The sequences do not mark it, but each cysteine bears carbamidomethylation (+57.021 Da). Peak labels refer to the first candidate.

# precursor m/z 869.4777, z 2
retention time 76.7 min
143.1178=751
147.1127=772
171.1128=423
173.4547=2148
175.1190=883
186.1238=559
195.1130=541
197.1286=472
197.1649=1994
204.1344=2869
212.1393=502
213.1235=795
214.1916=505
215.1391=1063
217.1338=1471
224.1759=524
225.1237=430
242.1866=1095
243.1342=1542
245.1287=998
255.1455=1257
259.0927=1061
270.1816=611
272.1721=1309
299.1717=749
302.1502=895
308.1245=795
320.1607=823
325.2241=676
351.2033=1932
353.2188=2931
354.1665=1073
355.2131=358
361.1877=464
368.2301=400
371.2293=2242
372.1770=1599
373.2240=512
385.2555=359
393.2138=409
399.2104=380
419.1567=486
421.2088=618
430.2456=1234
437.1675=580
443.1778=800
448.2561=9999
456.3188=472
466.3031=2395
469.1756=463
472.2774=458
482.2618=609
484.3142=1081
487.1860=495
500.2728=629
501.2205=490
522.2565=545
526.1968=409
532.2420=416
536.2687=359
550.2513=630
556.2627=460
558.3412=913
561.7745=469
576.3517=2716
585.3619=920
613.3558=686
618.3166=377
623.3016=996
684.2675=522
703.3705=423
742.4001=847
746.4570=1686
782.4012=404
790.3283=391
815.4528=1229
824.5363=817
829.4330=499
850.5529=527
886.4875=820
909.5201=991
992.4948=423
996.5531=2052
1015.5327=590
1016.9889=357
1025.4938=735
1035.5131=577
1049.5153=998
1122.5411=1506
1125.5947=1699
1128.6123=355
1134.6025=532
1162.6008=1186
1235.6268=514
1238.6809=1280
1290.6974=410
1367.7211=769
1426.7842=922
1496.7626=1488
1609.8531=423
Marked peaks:
| m/z | ion |
|---|---|
| 143.1178 | int. GI-CO |
| 147.1127 | y1+ |
| 171.1128 | int. GI |
| 186.1238 | y2-H2O+ |
| 204.1344 | y2+ |
| 214.1916 | a2+ |
| 215.1391 | int. IE-CO |
| 217.1338 | int. PF-CO |
| 224.1759 | b2-H2O+ |
| 225.1237 | int. IE-H2O |
| 242.1866 | b2+ |
| 243.1342 | int. IE |
| 245.1287 | int. PF |
| 259.0927 | int. EE |
| 302.1502 | int. PFG |
| 308.1245 | int. SYG |
| 351.2033 | y3+ |
| 353.2188 | b3-H2O+ |
| 354.1665 | int. IEE-H2O |
| 371.2293 | b3+ |
| 372.1770 | int. IEE |
| 373.2240 | int. KPF |
| 421.2088 | int. SYGI |
| 430.2456 | y4-H2O+ |
| 437.1675 | int. ESYG |
| 448.2561 | y4+ |
| 472.2774 | a4+ |
| 482.2618 | b4-H2O+ |
| 500.2728 | b4+ |
| 501.2205 | int. EELE |
| 576.3517 | y5+ |
| 585.3619 | a5+ |
| 613.3558 | b5+ |
| 742.4001 | b6+ |
| 746.4570 | y7+ |
| 829.4330 | b7+ |
| 909.5201 | y8+ |
| 992.4948 | b8+ |
| 996.5531 | y9+ |
| 1049.5153 | b9+ |
| 1125.5947 | y10+ |
| 1134.6025 | a10+ |
| 1162.6008 | b10+ |
| 1238.6809 | y11+ |
| 1290.6974 | b11+ |
| 1367.7211 | y12+ |
| 1496.7626 | y13+ |
| 1609.8531 | y14+ |
Top hit: KIEELESYGIKPFGK
Assignment confidence: 0.99
Molecular formula: C81H128N18O24; Calculated monoisotopic mass: 1736.9349 Da; Precursor mass error: +3.4 ppm; Bond coverage: 14 of 14; From protein: Lysine--tRNA ligase (lysS, Q8RG52); Residues: 20-34; Neutral mass: 1736.941 Da; Stretches of unproven order: none

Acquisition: Taxon: Fusobacterium nucleatum subsp. nucleatum ATCC 23726. Sample conditions: strain: ATCC 23726; material: cells; genome: NZ_CP028109.1. The protease used was trypsin. Acquisition details: instrument Orbitrap Fusion, fragmentation HCD.